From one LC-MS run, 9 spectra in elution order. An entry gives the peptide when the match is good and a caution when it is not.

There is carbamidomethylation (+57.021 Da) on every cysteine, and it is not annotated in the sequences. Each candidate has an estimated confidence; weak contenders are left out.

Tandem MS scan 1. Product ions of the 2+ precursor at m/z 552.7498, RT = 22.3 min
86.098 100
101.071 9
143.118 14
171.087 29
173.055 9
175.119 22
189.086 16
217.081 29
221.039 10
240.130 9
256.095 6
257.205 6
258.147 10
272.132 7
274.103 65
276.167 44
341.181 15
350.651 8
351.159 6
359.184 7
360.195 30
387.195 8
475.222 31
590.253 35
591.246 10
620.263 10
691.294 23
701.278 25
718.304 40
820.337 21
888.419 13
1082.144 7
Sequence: TDGLQDDANR
Match confidence: 99%
Formula: C42H69N15O20
Calculated mass: 1103.4843 Da
Error: +0.6 ppm
Intensity explained: 66%
Protein: Probable transketolase (tkt, P22976)
Neutral mass: 1103.485 Da
Annotated peaks: 175.119 y1 | 360.195 y3 | 475.222 y4 | 590.253 y5 | 718.304 y6 | 888.419 y8 | 217.081 b2 | 274.103 b3 | 272.132 y2-NH3 | 701.278 y6-NH3 | 350.651 y6-H2O(2+) | 256.095 b3-H2O | 189.086 a2 | 173.055 internal DG | 86.098 immonium L/I | 101.071 immonium Q

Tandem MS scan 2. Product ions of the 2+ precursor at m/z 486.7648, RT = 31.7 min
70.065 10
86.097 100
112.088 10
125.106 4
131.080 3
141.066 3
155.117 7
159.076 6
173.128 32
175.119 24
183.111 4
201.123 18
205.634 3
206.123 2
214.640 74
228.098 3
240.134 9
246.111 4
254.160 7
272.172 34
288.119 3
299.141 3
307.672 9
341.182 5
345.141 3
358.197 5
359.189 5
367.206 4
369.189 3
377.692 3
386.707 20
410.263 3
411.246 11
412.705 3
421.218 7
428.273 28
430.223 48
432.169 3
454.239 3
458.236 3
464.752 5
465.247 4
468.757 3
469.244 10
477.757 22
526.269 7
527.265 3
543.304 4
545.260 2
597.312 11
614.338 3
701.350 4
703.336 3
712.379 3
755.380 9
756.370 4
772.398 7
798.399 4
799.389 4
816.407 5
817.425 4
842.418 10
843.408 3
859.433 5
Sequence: LSGTADRPR
Match confidence: 99%
Formula: C39H69N15O14
Calculated mass: 971.5148 Da
Error: +0.2 ppm
Intensity explained: 74%
Protein: Large ribosomal subunit protein uL18 (rplR, Q04MM0)
Neutral mass: 971.515 Da
Annotated peaks: 175.119 y1 | 272.172 y2 | 428.273 y3 | 543.304 y4 | 614.338 y5 | 307.672 y5(2+) | 358.197 y6(2+) | 772.398 y7 | 386.707 y7(2+) | 859.433 y8 | 201.123 b2 | 359.189 b4 | 430.223 b5 | 545.260 b6 | 701.350 b7 | 798.399 b8 | 254.160 y2-H2O | 410.263 y3-H2O | 411.246 y3-NH3 | 526.269 y4-NH3 | 597.312 y5-NH3 | 755.380 y7-NH3 | 842.418 y8-NH3 | 421.218 y8-H2O(2+) | 183.111 b2-H2O | 240.134 b3-H2O | 341.182 b4-H2O | 173.128 a2 | 477.757 parent-H2O(2+) | 131.080 internal GT-CO | 141.066 internal GT-H2O | 159.076 internal GT | 288.119 internal TAD | 345.141 internal GTAD | 369.189 internal DRP | 70.065 immonium P | 86.097 immonium L/I | 112.088 immonium R-NH3

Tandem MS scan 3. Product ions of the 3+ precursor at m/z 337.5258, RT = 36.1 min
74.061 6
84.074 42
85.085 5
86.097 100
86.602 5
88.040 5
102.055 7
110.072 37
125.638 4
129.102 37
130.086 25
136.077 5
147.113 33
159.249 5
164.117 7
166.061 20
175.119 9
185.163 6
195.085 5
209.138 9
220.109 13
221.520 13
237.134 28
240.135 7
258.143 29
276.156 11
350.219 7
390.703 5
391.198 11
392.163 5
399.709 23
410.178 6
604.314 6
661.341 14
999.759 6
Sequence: IVHGNTLEK
Match confidence: 98%
Formula: C44H75N13O14
Calculated mass: 1009.5556 Da
Error: -0.1 ppm
Intensity explained: 68%
Protein: site-specific DNA-methyltransferase (adenine-specific) (hsdM, A0A0H2ZNQ8)
Neutral mass: 1009.556 Da
Annotated peaks: 147.113 y1 | 74.061 y1(2+) | 276.156 y2 | 399.709 y7(2+) | 350.219 b3 | 129.102 y1-H2O | 130.086 y1-NH3 | 258.143 y2-H2O | 237.134 y4-NH3(2+) | 390.703 y7-H2O(2+) | 391.198 y7-NH3(2+) | 604.314 b6-H2O | 185.163 a2 | 410.178 internal HGNT | 86.097 immonium L/I | 102.055 immonium E | 110.072 immonium H

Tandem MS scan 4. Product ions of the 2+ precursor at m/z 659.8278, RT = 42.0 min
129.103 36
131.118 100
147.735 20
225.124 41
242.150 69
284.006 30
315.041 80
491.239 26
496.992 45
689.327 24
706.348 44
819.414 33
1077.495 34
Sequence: LQEELTNTENK
Match confidence: 90%
Formula: C54H91N15O23
Calculated mass: 1317.6412 Da
Error: -0.1 ppm
Intensity explained: 42%
Protein: LemA protein (lemA, A0A0H2ZNX9)
Neutral mass: 1317.641 Da
Annotated peaks: 491.239 y4 | 706.348 y6 | 819.414 y7 | 1077.495 y9 | 242.150 b2 | 225.124 b2-NH3

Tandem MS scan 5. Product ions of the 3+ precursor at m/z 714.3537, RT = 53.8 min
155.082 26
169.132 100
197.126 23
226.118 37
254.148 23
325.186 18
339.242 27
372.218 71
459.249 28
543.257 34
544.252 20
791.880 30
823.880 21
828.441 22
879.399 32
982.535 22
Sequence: LGPVQYEGNHAM(ox)LGAQSPQK
Match confidence: 60%
Also possible: another sequence or form, 40%
Neutral mass: 2140.039 Da
Annotated peaks: 372.218 y3 | 459.249 y4 | 828.441 y8 | 823.880 y15(2+) | 982.535 y10-CH4SO | 791.880 y15-CH4SO(2+) | 879.399 y16-NH3(2+) | 254.148 internal GPV | 325.186 internal PVQ

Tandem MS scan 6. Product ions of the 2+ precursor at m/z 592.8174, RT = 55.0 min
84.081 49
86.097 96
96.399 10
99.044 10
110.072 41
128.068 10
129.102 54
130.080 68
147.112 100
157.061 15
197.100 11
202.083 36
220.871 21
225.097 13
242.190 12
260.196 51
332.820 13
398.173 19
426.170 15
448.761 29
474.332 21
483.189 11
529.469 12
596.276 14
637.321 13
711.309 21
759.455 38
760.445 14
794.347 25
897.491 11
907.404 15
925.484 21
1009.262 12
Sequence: SNSHGIDTLLK
Match confidence: 99%
Formula: C50H85N15O18
Calculated mass: 1183.6197 Da
Error: +0.5 ppm
Intensity explained: 70%
Protein: Phosphopentomutase (deoB, Q04L81)
Neutral mass: 1183.620 Da
Annotated peaks: 147.112 y1 | 260.196 y2 | 474.332 y4 | 759.455 y7 | 448.761 y8(2+) | 202.083 b2 | 426.170 b4 | 483.189 b5 | 596.276 b6 | 711.309 b7 | 129.102 y1-H2O | 794.347 b8-H2O | 398.173 b8-NH3(2+) | 225.097 internal SH | 84.081 immonium K-NH3 | 86.097 immonium L/I | 110.072 immonium H

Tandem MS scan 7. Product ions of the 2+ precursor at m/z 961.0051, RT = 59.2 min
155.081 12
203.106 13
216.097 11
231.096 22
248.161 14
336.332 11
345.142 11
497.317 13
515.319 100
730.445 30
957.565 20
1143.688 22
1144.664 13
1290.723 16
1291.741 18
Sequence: TENTGQFSVNISKPGITK
Match confidence: 90%
Formula: C83H137N23O29
Calculated mass: 1919.9953 Da
Error: +0.2 ppm
Intensity explained: 87%
Protein: Capsular polysaccharide biosynthesis protein Cps4K (cps4K, A0A0H2UNG2)
Neutral mass: 1919.996 Da
Annotated peaks: 248.161 y2 | 515.319 y5 | 730.445 y7 | 957.565 y9 | 1143.688 y11 | 1290.723 y12 | 231.096 b2 | 345.142 b3 | 497.317 y5-H2O | 203.106 a2 | 155.081 internal PG | 216.097 internal NT

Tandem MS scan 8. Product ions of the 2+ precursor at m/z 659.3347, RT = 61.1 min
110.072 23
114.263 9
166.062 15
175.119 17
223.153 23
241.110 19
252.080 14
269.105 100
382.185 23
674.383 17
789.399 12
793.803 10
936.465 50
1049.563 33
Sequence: MHIFDELKER
Match confidence: 99%
Formula: C58H92N16O17S
Calculated mass: 1316.6547 Da
Error: +0.1 ppm
Intensity explained: 81%
Protein: Tyrosine--tRNA ligase (tyrS, Q04I74)
Neutral mass: 1316.655 Da
Annotated peaks: 175.119 y1 | 674.383 y5 | 789.399 y6 | 936.465 y7 | 1049.563 y8 | 269.105 b2 | 382.185 b3 | 241.110 a2 | 110.072 immonium H

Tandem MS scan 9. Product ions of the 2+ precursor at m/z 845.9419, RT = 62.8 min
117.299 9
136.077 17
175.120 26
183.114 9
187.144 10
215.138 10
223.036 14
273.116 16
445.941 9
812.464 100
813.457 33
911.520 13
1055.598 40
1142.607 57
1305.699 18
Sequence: ITGNYSGSVPLQAIDR
Match confidence: 90%
Formula: C73H119N21O25
Calculated mass: 1689.8686 Da
Error: +0.4 ppm
Intensity explained: 80%
Protein: YbbR-like lipoprotein, putative (SPD_1391, A0A0H2ZR21)
Neutral mass: 1689.869 Da
Annotated peaks: 175.120 y1 | 812.464 y7 | 911.520 y8 | 1055.598 y10 | 1142.607 y11 | 1305.699 y12 | 215.138 b2 | 273.116 y2-NH3 | 187.144 a2 | 136.077 immonium Y

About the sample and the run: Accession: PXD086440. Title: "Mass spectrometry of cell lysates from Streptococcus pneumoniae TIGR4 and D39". Species in the dataset: Streptococcus pneumoniae TIGR4 and Streptococcus pneumoniae D39. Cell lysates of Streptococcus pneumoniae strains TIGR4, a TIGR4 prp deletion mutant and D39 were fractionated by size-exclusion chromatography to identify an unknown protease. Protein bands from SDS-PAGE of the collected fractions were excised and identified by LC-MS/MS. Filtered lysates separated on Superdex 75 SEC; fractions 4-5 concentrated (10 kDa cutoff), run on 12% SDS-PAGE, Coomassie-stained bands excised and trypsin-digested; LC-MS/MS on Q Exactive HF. Digestion was done with trypsin. Instrument of acquisition: Q Exactive HF.